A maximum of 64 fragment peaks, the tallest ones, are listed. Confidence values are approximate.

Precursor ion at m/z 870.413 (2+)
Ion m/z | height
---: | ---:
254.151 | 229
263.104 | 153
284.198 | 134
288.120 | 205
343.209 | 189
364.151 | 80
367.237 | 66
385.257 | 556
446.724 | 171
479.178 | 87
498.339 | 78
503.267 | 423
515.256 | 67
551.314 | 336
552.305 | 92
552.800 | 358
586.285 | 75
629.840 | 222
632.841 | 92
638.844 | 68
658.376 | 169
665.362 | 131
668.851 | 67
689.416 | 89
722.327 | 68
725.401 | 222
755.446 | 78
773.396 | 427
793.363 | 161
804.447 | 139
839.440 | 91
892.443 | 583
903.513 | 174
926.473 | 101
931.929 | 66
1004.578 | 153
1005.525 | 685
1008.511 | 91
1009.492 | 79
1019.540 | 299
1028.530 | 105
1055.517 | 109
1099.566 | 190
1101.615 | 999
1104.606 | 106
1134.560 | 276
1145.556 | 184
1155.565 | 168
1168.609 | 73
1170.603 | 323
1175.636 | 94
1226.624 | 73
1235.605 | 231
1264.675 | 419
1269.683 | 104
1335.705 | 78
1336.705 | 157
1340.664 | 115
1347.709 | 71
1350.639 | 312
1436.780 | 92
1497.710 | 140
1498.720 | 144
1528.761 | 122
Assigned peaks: 385.257 [y3], 498.339 [y4], 658.376 [y5], 773.396 [y6], 1019.540 [y8], 1134.560 [y9], 1235.605 [y10], 1350.639 [y11], 1497.710 [y12], 364.151 [int FDT], 479.178 [int FDTD], 1498.720 [y12 isotope]
Peptide call: ELFDTDFVDC[Carbamidomethyl]IPLR [probable]
Chemical formula: C78H118N18O25S | Cleavages seen: 9 of 13 | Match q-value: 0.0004 | Protein: ATPase, histidine kinase-, DNA gyrase B-, and HSP90-like domain protein (MXAN_1393, Q1DCH3)
Probably mixed in: KYDTDVAVIVATAYPTVDTAVASLK [z=3] - 689.416 [y7], 804.447 [y8], 892.443 [b8], 903.513 [y9], 1005.525 [b9], 1101.615 [y11], 1175.636 [b11], 1264.675 [y12], 1347.709 [b13]

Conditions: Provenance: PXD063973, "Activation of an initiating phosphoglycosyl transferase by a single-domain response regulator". Species: Myxococcus xanthus DK 1622. Peptides were produced with trypsin as the protease. Measured on Orbitrap Exploris 480 (HCD).